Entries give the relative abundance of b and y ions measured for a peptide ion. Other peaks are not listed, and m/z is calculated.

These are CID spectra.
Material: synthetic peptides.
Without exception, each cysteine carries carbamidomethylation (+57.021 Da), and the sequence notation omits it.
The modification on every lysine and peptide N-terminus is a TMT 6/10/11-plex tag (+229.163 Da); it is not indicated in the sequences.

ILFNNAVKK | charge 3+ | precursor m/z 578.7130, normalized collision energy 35
343.254	26 <b1>
367.270	11 <y2^2>
376.276	22 <y1>
416.805	15 <y3^2>
452.323	13 <y4^2>
456.338	20 <b2>
509.345	11 <y5^2>
566.366	24 <y6^2>
603.407	11 <b3>
639.900	43 <y7^2>
679.932	20 <b8^2>
696.442	100 <y8^2>
717.450	9 <b4>
733.534	17 <y2>
831.493	9 <b5>
832.602	11 <y3>
902.530	9 <b6>
903.639	7 <y4>
1001.598	7 <b7>

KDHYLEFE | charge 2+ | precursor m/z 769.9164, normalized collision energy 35
295.129	2 <y2>
424.171	2 <y3>
501.792	27 <b4^2>
558.334	78 <b5^2>
587.428	9 <b1>
622.856	100 <b6^2>
696.390	48 <b7^2>
700.319	2 <y5>
702.455	45 <b2>
837.378	21 <y6>
839.514	7 <b3>
952.405	2 <y7>
1002.577	2 <b4>
1115.661	4 <b5>
1244.704	1 <b6>

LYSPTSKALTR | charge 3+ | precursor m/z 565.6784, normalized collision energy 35
175.119	13 <y1>
230.648	40 <y4^2>
276.167	3 <y2>
343.254	28 <b1>
389.251	4 <y3>
409.276	5 <y5^2>
452.793	5 <y6^2>
460.288	6 <y4>
503.316	2 <y7^2>
506.318	24 <b2>
551.843	33 <y8^2>
593.350	35 <b3>
595.359	40 <y9^2>
618.374	41 <b7^2>
653.892	52 <b8^2>
676.890	72 <y10^2>
690.402	1 <b4>
710.434	74 <b9^2>
760.958	100 <b10^2>
791.450	6 <b5>
817.546	1 <y5>
878.482	2 <b6>
904.578	3 <y6>
1005.625	2 <y7>
1102.678	6 <y8>
1189.710	3 <y9>
1352.774	1 <y10>

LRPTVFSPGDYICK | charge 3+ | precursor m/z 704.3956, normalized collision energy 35
343.254	23 <b1>
376.276	10 <y1>
472.300	3 <b6^2>
515.816	9 <b7^2>
536.306	35 <y2>
541.281	9 <y7^2>
564.342	2 <b8^2>
584.797	2 <y8^2>
592.853	8 <b9^2>
649.390	16 <y3>
650.367	100 <b10^2>
658.331	2 <y9^2>
731.898	23 <b11^2>
788.440	15 <b12^2>
796.524	2 <b5>
806.916	1 <y12^2>
812.454	33 <y4>
868.456	3 <b13^2>
927.481	4 <y5>
943.593	4 <b6>
984.502	4 <y6>
1030.625	9 <b7>
1081.555	6 <y7>
1184.699	1 <b9>
1299.726	2 <b10>
1462.789	1 <b11>

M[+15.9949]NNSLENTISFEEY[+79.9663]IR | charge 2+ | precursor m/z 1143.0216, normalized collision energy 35
377.206	13 <b1>
491.249	7 <b2>
531.233	46 <y3>
568.755	6 <y8^2>
605.291	15 <b3>
619.279	40 <y9^2>
660.275	43 <y4>
676.300	13 <y10^2>
692.323	11 <b4>
740.821	5 <y11^2>
789.318	18 <y5>
797.363	7 <y12^2>
805.408	17 <b5>
840.879	6 <y13^2>
897.901	99 <y14^2>
934.450	29 <b6>
936.386	31 <y6>
954.922	12 <y15^2>
1023.418	100 <y7>
1048.493	22 <b7>
1149.541	10 <b8>
1237.550	25 <y9>
1262.625	42 <b9>
1349.657	13 <b10>
1351.593	38 <y10>
1480.636	9 <y11>
1496.725	10 <b11>
1593.720	10 <y12>
1625.768	14 <b12>
1680.752	13 <y13>
1754.810	6 <b13>
1794.795	6 <y14>
1908.838	9 <y15>
1997.840	2 <b14>

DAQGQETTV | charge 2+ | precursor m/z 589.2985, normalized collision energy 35
219.134	38 <y2>
320.182	25 <y3>
449.224	38 <y4>
544.293	25 <b3>
634.304	12 <y6>
729.373	38 <b5>
858.415	50 <b6>
959.463	100 <b7>

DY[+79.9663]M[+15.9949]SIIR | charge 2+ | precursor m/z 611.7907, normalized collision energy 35
175.119	24 <y1>
288.203	75 <y2>
318.181	1 <y5^2>
345.197	70 <b1>
401.287	22 <y3>
488.319	14 <y4>
588.227	22 <b2>
635.354	4 <y5>
735.262	14 <b3>
822.294	16 <b4>
878.384	41 <y6>
935.378	50 <b5>
1048.462	100 <b6>

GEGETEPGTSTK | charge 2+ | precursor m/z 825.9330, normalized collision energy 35
287.192	13 <b1>
376.276	55 <y1>
410.242	4 <y6^2>
416.234	32 <b2>
473.256	33 <b3>
477.323	29 <y2>
525.287	2 <y8^2>
564.355	61 <y3>
589.809	15 <y9^2>
602.298	100 <b4>
665.403	37 <y4>
703.346	84 <b5>
722.425	44 <y5>
819.477	99 <y6>
832.389	66 <b6>
929.441	7 <b7>
948.520	19 <y7>
986.463	18 <b8>
1049.568	48 <y8>
1087.510	30 <b9>
1174.542	11 <b10>
1178.610	10 <y9>
1235.632	43 <y10>
1275.590	17 <b11>
1364.674	9 <y11>

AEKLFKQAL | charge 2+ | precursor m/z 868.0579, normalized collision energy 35
301.207	4 <b1>
430.250	8 <b2>
524.334	1 <b5^2>
653.437	21 <y7^2>
688.456	33 <y4>
702.963	55 <b6^2>
717.958	9 <y8^2>
766.992	100 <b7^2>
787.508	20 <b3>
802.511	73 <b8^2>
835.524	20 <y5>
900.592	17 <b4>
948.608	16 <y6>
1047.660	18 <b5>
1305.866	12 <y7>
1404.918	3 <b6>
1434.908	7 <y8>

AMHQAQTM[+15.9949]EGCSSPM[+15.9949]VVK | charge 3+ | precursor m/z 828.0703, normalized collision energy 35
301.207	10 <b1>
349.186	5 <b4^2>
376.276	43 <y1>
384.705	3 <b5^2>
409.754	47 <y5^2>
432.248	5 <b2>
448.734	10 <b6^2>
453.270	5 <y6^2>
475.344	36 <y2>
499.258	10 <b7^2>
569.307	17 <b3>
572.776	12 <b8^2>
574.413	21 <y3>
605.312	9 <y9^2>
637.297	31 <b9^2>
665.808	12 <b10^2>
669.833	5 <y10^2>
697.365	19 <b4>
721.448	9 <y4>
743.351	14 <y11^2>
745.823	64 <b11^2>
768.402	17 <b5>
789.339	29 <b12^2>
793.875	12 <y12^2>
818.501	100 <y5>
832.855	5 <b13^2>
857.904	3 <y13^2>
881.381	3 <b14^2>
893.423	5 <y14^2>
896.461	21 <b6>
905.533	28 <y6>
954.899	10 <b15^2>
957.452	10 <y15^2>
992.565	22 <y7>
997.509	9 <b7>
1004.433	26 <b16^2>
1053.968	45 <b17^2>
1144.544	7 <b8>
1152.595	10 <y8>
1209.617	21 <y9>
1273.587	5 <b9>
1330.608	3 <b10>
1338.660	7 <y10>
1490.639	3 <b11>
1664.703	9 <b13>